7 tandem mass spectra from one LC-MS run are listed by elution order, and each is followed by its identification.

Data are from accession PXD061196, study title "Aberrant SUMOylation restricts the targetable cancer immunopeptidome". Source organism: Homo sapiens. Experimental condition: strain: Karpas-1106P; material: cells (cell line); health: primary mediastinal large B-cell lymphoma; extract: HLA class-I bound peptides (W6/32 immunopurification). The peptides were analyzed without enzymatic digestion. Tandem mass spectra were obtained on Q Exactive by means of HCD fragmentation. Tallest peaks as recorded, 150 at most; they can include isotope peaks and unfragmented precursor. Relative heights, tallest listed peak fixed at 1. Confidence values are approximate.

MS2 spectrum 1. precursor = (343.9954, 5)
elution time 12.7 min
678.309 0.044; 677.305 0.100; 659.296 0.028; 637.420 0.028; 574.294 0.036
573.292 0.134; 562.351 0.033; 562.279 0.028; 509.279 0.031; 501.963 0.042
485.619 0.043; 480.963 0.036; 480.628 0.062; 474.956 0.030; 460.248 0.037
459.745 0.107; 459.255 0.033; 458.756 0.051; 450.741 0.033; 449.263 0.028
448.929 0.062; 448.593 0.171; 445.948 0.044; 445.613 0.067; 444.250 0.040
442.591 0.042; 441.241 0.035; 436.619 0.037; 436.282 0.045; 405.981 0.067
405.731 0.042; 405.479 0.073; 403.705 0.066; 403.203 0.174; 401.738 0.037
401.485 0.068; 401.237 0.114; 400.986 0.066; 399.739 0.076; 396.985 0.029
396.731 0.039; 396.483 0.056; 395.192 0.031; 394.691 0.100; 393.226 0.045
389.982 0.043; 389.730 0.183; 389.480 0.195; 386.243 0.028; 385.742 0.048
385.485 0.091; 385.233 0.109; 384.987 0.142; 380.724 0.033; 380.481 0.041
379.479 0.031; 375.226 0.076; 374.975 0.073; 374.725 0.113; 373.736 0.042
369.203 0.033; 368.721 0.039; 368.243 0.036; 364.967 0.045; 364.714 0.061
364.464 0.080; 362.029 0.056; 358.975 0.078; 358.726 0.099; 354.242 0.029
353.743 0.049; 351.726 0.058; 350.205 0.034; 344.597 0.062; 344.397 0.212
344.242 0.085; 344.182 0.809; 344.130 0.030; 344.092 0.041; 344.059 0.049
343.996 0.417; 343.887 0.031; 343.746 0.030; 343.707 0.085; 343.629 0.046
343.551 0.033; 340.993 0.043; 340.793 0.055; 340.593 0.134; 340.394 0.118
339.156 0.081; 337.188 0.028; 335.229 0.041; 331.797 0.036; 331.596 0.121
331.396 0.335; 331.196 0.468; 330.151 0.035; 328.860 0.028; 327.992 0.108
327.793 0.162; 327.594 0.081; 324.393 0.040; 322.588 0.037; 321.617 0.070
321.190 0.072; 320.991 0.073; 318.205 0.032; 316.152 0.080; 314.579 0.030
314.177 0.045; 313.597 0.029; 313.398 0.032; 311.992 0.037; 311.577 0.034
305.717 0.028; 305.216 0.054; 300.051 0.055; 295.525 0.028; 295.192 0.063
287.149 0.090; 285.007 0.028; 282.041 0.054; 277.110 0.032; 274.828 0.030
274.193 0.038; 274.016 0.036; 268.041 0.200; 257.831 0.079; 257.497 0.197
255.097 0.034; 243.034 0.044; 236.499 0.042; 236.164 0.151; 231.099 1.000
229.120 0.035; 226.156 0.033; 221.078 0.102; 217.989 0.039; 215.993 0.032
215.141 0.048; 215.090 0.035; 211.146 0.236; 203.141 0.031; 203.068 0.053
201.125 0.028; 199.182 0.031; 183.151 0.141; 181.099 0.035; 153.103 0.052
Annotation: 181.099: b2-CH4SO+ | 203.068: y2-H2O+ | 221.078: y2+ | 330.151: y5-H2O++ | 331.196: precursor-CH4SO^5 | 331.396: precursor-CH4SO^5 isotope | 331.596: precursor-CH4SO^5 2nd isotope | 331.797: precursor-CH4SO^5 3rd isotope | 339.156: y5++ | 340.394: precursor-H2O^5 | 340.593: precursor-NH3^5 | 340.793: precursor-NH3^5 isotope | 340.993: precursor-NH3^5 2nd isotope | 343.996: precursor^5 | 350.205: b6++ | 394.691: y6-NH3++ | 395.192: y6-NH3++ isotope | 399.739: b7++ | 403.203: y6++ | 403.705: y6++ isotope | 448.593: y11+++ | 448.929: y11+++ isotope | 449.263: y11+++ 2nd isotope | 450.741: y7-H2O++ | 459.745: y7++ | 460.248: y7++ isotope | 509.279: y8++ | 659.296: y5-H2O+ | 677.305: y5+ | 678.309: y5+ isotope
Suggested sequence: PM[Oxidation]KARVVLKYRHSD, probability 0.90
Chemical formula: C75H126N24O20S | Calculated monoisotopic mass: 1714.9301 Da | Cleavages seen: 6 of 13 | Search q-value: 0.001 | Source protein: Signal recognition particle 9 kDa protein (SRP9, P49458) | Organism: Homo sapiens

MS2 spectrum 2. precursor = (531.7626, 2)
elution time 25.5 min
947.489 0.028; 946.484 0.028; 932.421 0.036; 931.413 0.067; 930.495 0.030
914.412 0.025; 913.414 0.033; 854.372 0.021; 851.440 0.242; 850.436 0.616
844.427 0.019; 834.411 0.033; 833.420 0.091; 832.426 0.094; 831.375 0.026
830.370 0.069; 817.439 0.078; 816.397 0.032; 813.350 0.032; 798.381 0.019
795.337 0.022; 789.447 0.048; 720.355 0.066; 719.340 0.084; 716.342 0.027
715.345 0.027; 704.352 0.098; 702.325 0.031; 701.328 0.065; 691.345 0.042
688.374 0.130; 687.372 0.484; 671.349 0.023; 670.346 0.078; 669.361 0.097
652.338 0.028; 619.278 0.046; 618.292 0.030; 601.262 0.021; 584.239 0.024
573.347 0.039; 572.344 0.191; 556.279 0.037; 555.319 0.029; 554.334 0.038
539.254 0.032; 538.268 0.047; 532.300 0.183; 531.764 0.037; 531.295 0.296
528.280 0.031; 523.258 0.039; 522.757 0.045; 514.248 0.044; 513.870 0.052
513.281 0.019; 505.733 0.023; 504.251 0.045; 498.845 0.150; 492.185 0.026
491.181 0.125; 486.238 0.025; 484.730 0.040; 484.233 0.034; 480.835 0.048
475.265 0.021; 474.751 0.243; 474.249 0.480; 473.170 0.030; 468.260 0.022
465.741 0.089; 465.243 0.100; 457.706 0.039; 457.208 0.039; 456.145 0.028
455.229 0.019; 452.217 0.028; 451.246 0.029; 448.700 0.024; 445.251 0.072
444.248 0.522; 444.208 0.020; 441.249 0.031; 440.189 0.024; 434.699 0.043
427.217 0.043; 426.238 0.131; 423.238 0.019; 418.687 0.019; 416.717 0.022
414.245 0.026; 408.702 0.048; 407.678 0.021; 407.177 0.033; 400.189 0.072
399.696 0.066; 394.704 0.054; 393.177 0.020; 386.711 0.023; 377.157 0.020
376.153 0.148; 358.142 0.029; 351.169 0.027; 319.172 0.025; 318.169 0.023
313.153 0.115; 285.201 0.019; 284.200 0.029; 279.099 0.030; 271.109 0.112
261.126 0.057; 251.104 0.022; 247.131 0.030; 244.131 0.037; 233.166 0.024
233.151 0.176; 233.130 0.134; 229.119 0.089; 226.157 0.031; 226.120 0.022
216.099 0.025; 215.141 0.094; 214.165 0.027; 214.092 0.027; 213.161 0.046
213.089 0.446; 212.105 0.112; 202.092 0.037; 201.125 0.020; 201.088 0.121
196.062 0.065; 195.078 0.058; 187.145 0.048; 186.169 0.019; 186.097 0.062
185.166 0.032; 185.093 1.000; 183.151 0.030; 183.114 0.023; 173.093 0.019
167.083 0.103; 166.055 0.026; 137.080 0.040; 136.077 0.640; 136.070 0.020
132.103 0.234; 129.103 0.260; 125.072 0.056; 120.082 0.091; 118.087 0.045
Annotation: 132.103: y1+ | 136.077: Imm-Y | 137.080: Imm-Y isotope | 185.093: a2+ | 186.097: a2+ isotope | 195.078: b2-H2O+ | 212.105: internal-PN | 213.089: b2+ | 214.092: b2+ isotope | 215.141: y2-H2O+ | 216.099: internal-NT | 226.157: internal-KP | 233.130: internal-PY-CO | 233.151: y2+ | 244.131: internal-DK | 251.104: internal-YD-CO | 261.126: internal-PY | 279.099: internal-YD | 313.153: internal-PNT | 358.142: b3-H2O+ | 376.153: b3+ | 377.157: b3+ isotope | 407.177: b7-NH3++ | 407.678: b7-NH3++ isotope | 416.717: y7-H2O++ | 426.238: y4-H2O+ | 427.217: y4-NH3+ | 441.249: internal-KPNT | 444.248: y4+ | 445.251: y4+ isotope | 455.229: internal-DKPN | 457.208: b8-H2O++ | 457.706: b8-NH3++ | 465.243: y8-H2O++ | 465.741: y8-H2O++ isotope | 473.170: b4-H2O+ | 474.249: y8++ | 474.751: y8++ isotope | 491.181: b4+ | 492.185: b4+ isotope | 504.251: internal-PYDK | 522.757: precursor-H2O++ | 523.258: precursor-H2O++ isotope | 531.764: precursor++ | 554.334: y5-H2O+ | 555.319: y5-NH3+ | 572.344: y5+ | 573.347: y5+ isotope | 601.262: b5-H2O+ | 619.278: b5+ | 669.361: y6-H2O+ | 670.346: y6-NH3+ | 671.349: y6-NH3+ isotope | 687.372: y6+ | 688.374: y6+ isotope | 715.345: internal-PYDKPN | 813.350: b7-NH3+ | 830.370: b7+ | 831.375: b7+ isotope | 832.426: y7-H2O+ | 850.436: y7+ | 851.440: y7+ isotope | 913.414: b8-H2O+ | 914.412: b8-H2O+ isotope | 931.413: b8+ | 932.421: b8+ isotope
Suggested sequence: DPYDKPNTI, probability 0.99
Chemical formula: C47H71N11O17 | Calculated monoisotopic mass: 1061.5029 Da | Cleavages seen: 7 of 8 | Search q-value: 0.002 | Source protein: Sortilin-related receptor (SORL1, Q92673) | Organism: Homo sapiens

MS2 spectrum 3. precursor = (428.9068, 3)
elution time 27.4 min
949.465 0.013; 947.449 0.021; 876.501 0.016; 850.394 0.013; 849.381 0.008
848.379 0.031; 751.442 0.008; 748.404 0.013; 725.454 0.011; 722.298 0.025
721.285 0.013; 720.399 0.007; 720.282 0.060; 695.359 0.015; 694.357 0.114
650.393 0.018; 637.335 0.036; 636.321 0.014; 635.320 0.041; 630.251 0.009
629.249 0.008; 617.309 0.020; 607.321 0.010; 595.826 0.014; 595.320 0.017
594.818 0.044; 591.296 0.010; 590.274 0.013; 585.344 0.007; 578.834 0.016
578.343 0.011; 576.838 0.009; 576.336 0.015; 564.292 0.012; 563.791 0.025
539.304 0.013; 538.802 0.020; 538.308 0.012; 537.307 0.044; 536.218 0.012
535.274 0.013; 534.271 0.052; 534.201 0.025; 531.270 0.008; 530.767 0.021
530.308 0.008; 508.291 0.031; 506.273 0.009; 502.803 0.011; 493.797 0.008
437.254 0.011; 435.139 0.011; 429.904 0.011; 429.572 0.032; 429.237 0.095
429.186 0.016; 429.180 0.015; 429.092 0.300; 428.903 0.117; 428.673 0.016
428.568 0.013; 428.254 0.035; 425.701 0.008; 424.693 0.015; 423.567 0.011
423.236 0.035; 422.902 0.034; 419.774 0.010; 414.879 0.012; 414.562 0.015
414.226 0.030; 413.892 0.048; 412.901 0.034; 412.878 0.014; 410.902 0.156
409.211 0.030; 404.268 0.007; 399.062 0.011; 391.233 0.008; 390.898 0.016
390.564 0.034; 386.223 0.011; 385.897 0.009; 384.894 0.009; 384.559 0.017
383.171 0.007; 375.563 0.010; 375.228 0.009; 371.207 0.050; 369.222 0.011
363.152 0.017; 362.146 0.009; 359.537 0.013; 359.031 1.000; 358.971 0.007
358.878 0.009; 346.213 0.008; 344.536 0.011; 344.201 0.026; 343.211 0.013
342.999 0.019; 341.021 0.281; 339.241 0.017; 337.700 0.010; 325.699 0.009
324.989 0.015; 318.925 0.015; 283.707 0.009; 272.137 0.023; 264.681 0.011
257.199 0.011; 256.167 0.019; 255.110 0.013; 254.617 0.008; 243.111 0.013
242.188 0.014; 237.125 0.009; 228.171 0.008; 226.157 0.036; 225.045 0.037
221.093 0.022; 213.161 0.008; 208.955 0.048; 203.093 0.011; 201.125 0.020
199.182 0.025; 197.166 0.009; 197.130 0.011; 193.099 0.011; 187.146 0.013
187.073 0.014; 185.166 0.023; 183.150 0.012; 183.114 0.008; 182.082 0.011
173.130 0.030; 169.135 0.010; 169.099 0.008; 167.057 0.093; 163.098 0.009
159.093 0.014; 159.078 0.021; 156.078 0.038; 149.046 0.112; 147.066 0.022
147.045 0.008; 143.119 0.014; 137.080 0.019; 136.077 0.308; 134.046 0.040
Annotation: 134.046: y1+ | 136.077: Imm-Y | 137.080: Imm-Y isotope | 255.110: b2-NH3+ | 272.137: b2+ | 325.699: y5++ | 343.211: a3+ | 371.207: b3+ | 390.564: y9+++ | 390.898: y9+++ isotope | 391.233: y9+++ 2nd isotope | 409.211: y3+ | 422.902: precursor-H2O+++ | 423.236: precursor-H2O+++ isotope | 423.567: precursor-H2O+++ 2nd isotope | 428.903: precursor+++ | 493.797: b8-H2O++ | 502.803: b8++ | 506.273: a4+ | 534.271: b4+ | 535.274: b4+ isotope | 537.307: y4+ | 538.308: y4+ isotope | 576.336: b9++ | 576.838: b9++ isotope | 585.344: y9++ | 607.321: a5+ | 617.309: b5-H2O+ | 635.320: b5+ | 636.321: b5+ isotope | 650.393: y5+ | 748.404: b6+ | 751.442: y6+ | 876.501: b7+
Suggested sequence: DRVYTLKKFD, probability 0.99
Chemical formula: C59H93N15O17 | Calculated monoisotopic mass: 1283.6874 Da | Cleavages seen: 9 of 9 | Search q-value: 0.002 | Source protein: H/ACA ribonucleoprotein complex subunit 3 (NOP10, Q9NPE3) | Organism: Homo sapiens

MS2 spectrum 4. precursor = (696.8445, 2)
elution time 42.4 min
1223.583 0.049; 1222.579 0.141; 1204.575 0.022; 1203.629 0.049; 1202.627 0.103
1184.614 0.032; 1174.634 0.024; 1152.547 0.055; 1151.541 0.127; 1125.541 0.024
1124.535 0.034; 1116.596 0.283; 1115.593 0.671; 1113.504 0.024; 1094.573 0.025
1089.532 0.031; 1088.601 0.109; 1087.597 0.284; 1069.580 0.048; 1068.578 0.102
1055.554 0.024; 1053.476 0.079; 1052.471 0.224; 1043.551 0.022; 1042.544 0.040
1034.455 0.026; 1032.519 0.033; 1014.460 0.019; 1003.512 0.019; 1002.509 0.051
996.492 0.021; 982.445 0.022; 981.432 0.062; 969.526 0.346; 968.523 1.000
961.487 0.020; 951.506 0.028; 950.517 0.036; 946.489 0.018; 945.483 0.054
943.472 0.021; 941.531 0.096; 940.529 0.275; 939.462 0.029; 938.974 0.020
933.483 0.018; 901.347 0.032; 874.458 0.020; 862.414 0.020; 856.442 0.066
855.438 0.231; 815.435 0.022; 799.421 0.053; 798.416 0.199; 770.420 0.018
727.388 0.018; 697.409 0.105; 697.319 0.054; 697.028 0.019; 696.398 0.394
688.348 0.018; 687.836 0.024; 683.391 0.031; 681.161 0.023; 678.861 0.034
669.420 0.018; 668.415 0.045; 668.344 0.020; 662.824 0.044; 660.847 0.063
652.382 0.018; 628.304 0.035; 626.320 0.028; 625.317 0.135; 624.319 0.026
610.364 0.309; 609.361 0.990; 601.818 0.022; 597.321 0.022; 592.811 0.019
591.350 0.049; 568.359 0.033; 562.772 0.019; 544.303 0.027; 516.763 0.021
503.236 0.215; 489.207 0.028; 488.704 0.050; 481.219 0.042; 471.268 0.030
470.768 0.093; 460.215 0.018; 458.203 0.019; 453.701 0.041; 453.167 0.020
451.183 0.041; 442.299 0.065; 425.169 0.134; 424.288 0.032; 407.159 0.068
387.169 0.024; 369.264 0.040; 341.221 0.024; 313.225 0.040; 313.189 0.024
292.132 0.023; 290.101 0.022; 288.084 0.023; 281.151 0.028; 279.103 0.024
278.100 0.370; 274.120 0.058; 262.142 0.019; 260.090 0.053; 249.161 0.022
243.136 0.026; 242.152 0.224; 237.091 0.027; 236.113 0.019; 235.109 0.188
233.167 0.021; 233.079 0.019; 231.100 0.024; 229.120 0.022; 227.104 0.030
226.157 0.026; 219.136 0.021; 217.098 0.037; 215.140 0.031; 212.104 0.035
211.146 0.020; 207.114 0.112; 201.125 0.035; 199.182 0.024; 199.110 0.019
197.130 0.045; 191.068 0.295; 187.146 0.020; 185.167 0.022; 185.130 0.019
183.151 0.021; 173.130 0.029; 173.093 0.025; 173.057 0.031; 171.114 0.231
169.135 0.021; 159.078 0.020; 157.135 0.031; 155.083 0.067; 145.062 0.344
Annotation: 145.062: internal-SG | 157.135: internal-LA-CO | 171.114: b2+ | 173.057: y2-H2O+ | 185.130: internal-LA | 191.068: y2+ | 207.114: internal-FS-CO | 217.098: internal-FS-H2O | 235.109: internal-FS | 236.113: internal-FS isotope | 242.152: b3+ | 260.090: y3-H2O+ | 274.120: internal-FSG-H2O | 278.100: y3+ | 279.103: y3+ isotope | 288.084: internal-DDG | 292.132: internal-FSG | 313.225: a4+ | 341.221: b4+ | 407.159: y4-H2O+ | 425.169: y4+ | 458.203: internal-ARDD | 568.359: b6+ | 592.811: b12-H2O++ | 601.818: b12++ | 683.391: b7+ | 687.836: precursor-H2O++ | 770.420: a8+ | 798.416: b8+ | 799.421: b8+ isotope | 855.438: b9+ | 856.442: b9+ isotope | 940.529: a10+ | 941.531: a10+ isotope | 950.517: b10-H2O+ | 968.523: b10+ | 969.526: b10+ isotope | 981.432: y9+ | 1034.455: y10-H2O+ | 1052.471: y10+ | 1053.476: y10+ isotope | 1087.597: a11+ | 1088.601: a11+ isotope | 1115.593: b11+ | 1116.596: b11+ isotope | 1151.541: y11+ | 1152.547: y11+ isotope | 1174.634: a12+ | 1184.614: b12-H2O+ | 1202.627: b12+ | 1203.629: b12+ isotope | 1204.575: y12-H2O+ | 1222.579: y12+ | 1223.583: y12+ isotope
Suggested sequence: GLAVARDDGLFSGD, probability 0.99
Chemical formula: C59H93N17O22 | Calculated monoisotopic mass: 1391.6681 Da | Cleavages seen: 11 of 13 | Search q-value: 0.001 | Source protein: Transgelin-2 (TAGLN2, P37802) | Organism: Homo sapiens

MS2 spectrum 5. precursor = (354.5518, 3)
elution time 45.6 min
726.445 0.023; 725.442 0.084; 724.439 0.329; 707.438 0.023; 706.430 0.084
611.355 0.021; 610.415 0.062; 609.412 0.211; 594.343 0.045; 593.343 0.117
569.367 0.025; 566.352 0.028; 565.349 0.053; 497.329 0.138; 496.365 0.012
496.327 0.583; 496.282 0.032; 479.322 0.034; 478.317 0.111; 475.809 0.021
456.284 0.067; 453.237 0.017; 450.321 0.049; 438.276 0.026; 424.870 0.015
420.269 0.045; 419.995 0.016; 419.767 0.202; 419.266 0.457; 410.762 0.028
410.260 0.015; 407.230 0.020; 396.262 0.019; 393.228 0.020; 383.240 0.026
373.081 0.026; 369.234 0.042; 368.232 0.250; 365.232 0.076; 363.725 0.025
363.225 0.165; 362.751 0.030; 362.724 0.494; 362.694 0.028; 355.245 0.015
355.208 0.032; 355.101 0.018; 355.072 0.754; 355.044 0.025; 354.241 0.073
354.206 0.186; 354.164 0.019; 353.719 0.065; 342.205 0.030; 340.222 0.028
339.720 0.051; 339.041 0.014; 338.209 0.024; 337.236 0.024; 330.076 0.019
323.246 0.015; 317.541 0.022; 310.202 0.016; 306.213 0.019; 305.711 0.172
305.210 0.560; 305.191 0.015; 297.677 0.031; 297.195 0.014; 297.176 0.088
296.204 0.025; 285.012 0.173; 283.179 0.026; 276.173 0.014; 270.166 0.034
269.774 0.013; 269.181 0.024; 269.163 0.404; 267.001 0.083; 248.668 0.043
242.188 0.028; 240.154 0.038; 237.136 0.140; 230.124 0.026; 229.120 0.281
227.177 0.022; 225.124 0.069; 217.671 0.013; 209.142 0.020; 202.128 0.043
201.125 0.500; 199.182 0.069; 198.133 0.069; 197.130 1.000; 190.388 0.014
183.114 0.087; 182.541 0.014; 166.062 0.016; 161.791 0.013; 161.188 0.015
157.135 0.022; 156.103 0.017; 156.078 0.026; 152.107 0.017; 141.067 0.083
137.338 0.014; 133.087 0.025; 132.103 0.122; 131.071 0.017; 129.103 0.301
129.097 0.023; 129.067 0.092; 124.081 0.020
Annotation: 132.103: y1+ | 197.130: a2+ | 198.133: a2+ isotope | 199.182: internal-LL-CO | 201.125: internal-LD-CO | 202.128: internal-LD-CO isotope | 209.142: internal-VH-CO | 225.124: b2+ | 227.177: internal-LL | 229.120: internal-LD | 230.124: internal-LD isotope | 237.136: internal-VH | 240.154: y4-NH3++ | 242.188: internal-IK | 248.668: y4++ | 269.163: y2+ | 270.166: y2+ isotope | 305.210: y5++ | 305.711: y5++ isotope | 306.213: y5++ 2nd isotope | 317.541: y8+++ | 338.209: b3+ | 342.205: internal-LLD | 362.724: y6++ | 363.225: y6++ isotope | 363.725: y6++ 2nd isotope | 365.232: internal-KVH | 368.232: y3+ | 369.234: y3+ isotope | 410.260: y7-H2O++ | 419.266: y7++ | 419.767: y7++ isotope | 420.269: y7++ 2nd isotope | 453.237: b4+ | 456.284: internal-DIKV | 475.809: y8++ | 478.317: y4-H2O+ | 479.322: y4-H2O+ isotope | 496.327: y4+ | 497.329: y4+ isotope | 609.412: y5+ | 610.415: y5+ isotope | 706.430: y6-H2O+ | 707.438: y6-H2O+ isotope | 724.439: y6+ | 725.442: y6+ isotope | 726.445: y6+ 2nd isotope
Suggested sequence: [Gln->pyro-Glu]-QLLDIKVHL, probability 0.99
Chemical formula: C50H84N12O13 | Calculated monoisotopic mass: 1060.6281 Da | Cleavages seen: 8 of 8 | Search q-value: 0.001 | Source protein: Keratin, type I cytoskeletal 27 (KRT27, Q7Z3Y8) | Organism: Homo sapiens

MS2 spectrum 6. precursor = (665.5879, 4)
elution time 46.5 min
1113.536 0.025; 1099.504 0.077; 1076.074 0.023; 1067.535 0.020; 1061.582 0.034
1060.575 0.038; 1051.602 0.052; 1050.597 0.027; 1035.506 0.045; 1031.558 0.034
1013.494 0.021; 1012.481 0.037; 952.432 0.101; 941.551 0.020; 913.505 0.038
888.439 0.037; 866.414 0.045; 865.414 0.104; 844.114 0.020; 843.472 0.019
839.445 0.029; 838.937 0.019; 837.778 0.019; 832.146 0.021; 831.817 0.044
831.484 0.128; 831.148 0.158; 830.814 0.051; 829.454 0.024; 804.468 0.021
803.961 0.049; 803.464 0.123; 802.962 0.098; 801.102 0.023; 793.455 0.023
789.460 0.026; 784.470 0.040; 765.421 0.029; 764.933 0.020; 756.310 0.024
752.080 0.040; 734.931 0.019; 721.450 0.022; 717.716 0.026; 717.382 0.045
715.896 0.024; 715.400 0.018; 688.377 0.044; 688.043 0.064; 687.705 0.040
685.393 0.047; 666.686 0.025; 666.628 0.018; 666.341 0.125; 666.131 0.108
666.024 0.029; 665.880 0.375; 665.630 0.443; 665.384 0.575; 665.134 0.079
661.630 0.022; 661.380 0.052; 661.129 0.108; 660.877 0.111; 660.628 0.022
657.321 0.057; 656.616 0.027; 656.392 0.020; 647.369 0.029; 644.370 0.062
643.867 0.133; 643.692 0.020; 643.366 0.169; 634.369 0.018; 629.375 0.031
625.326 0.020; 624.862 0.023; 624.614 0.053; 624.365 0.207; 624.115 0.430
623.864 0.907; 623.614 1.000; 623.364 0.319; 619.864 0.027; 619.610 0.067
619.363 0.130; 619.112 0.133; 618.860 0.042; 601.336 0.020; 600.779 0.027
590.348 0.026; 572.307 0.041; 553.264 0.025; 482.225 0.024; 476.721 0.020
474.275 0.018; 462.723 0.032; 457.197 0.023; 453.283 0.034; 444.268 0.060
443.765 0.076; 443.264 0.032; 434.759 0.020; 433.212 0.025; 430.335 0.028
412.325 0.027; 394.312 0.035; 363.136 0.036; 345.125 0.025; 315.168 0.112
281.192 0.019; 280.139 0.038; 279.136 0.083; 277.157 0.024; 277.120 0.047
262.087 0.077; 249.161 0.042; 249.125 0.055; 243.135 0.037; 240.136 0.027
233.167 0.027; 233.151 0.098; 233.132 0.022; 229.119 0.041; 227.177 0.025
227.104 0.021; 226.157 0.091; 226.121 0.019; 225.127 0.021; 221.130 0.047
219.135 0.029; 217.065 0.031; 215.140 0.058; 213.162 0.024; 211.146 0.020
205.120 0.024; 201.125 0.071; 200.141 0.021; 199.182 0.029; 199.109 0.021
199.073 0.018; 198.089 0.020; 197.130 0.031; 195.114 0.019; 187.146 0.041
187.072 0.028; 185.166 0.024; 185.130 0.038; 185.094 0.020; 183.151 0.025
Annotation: 198.089: b2-CH4SO+ | 262.087: b2+ | 315.168: y3+ | 345.125: b3-H2O+ | 363.136: b3+ | 443.264: y4+ | 572.307: y5+ | 643.366: y11++ | 643.867: y11++ isotope | 644.370: y11++ 2nd isotope | 685.393: y6+ | 717.382: y18+++ | 717.716: y18+++ isotope | 865.414: b14-NH3++ | 913.505: y8+ | 1035.506: b17-H2O++ | 1060.575: y9+ | 1061.582: y9+ isotope
Suggested sequence: M[Oxidation]NTFPTFKFEDPKFEVIEKPQA, probability 0.90
Chemical formula: C124H183N27O36S | Calculated monoisotopic mass: 2658.3040 Da | Cleavages seen: 10 of 21 | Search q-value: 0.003 | Source protein: ATP synthase peripheral stalk subunit F6, mitochondrial (ATP5PF, P18859) | Organism: Homo sapiens

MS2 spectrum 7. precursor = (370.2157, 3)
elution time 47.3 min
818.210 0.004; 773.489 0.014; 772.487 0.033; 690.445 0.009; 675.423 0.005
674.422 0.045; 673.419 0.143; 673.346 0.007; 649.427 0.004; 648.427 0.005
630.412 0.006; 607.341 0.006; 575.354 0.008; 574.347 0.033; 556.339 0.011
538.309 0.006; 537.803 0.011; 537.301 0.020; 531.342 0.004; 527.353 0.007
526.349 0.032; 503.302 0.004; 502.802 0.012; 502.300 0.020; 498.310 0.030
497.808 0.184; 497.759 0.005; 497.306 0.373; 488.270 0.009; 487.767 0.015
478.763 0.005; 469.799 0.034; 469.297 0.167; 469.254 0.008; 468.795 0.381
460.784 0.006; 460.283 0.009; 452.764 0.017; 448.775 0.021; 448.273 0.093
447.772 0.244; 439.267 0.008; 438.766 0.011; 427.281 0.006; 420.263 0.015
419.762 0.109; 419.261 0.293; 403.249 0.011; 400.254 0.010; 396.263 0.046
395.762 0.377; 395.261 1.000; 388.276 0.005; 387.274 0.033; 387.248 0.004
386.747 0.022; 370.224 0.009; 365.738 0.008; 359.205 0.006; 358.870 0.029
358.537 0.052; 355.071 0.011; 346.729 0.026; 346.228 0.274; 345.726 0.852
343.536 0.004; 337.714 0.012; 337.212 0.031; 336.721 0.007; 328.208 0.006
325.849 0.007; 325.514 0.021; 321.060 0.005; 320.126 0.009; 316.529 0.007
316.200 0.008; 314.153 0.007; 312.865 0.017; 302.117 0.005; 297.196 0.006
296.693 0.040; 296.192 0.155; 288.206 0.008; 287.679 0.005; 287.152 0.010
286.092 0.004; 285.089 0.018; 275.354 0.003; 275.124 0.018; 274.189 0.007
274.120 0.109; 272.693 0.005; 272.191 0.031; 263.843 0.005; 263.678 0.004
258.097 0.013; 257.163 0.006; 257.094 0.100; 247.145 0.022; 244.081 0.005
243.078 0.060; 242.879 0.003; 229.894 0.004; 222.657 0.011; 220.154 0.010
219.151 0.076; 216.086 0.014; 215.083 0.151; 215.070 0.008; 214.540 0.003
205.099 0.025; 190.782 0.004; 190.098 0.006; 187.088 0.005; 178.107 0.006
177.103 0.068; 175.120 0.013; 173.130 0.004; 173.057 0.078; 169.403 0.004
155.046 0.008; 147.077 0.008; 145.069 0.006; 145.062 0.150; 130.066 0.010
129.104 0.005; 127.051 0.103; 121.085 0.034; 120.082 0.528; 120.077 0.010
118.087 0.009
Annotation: 118.087: y1+ | 120.082: Imm-F | 121.085: Imm-F isotope | 145.062: a2+ | 155.046: b2-H2O+ | 173.057: b2+ | 177.103: internal-GF-CO | 178.107: internal-GF-CO isotope | 205.099: internal-GF | 219.151: internal-FV-CO | 220.154: internal-FV-CO isotope | 247.145: internal-FV | 257.163: y2-NH3+ | 263.678: y4-NH3++ | 263.843: y6+++ | 272.191: y4++ | 272.693: y4++ isotope | 274.189: y2+ | 302.117: b3-H2O+ | 312.865: y7+++ | 320.126: b3+ | 337.212: y5-NH3++ | 337.714: y5-NH3++ isotope | 345.726: y5++ | 346.228: y5++ isotope | 346.729: y5++ 2nd isotope | 386.747: y6-NH3++ | 387.248: y6-NH3++ isotope | 387.274: y3+ | 388.276: y3+ isotope | 395.261: y6++ | 395.762: y6++ isotope | 396.263: y6++ 2nd isotope | 403.249: internal-VFR | 460.283: y7-NH3++ | 460.784: y7-NH3++ isotope | 468.795: y7++ | 469.297: y7++ isotope | 469.799: y7++ 2nd isotope | 487.767: b8-NH3++ | 488.270: b8-NH3++ isotope | 497.306: y8++ | 497.808: y8++ isotope | 498.310: y8++ 2nd isotope | 526.349: y4-NH3+ | 527.353: y4-NH3+ isotope | 673.419: y5-NH3+ | 674.422: y5-NH3+ isotope | 675.423: y5-NH3+ 2nd isotope | 690.445: y5+ | 772.487: y6-NH3+ | 773.489: y6-NH3+ isotope
Suggested sequence: DGFVFRIRV, probability 0.99
Chemical formula: C52H81N15O12 | Calculated monoisotopic mass: 1107.6189 Da | Cleavages seen: 8 of 8 | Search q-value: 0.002 | Source protein: Nucleolar protein 6 (NOL6, Q9H6R4) | Organism: Homo sapiens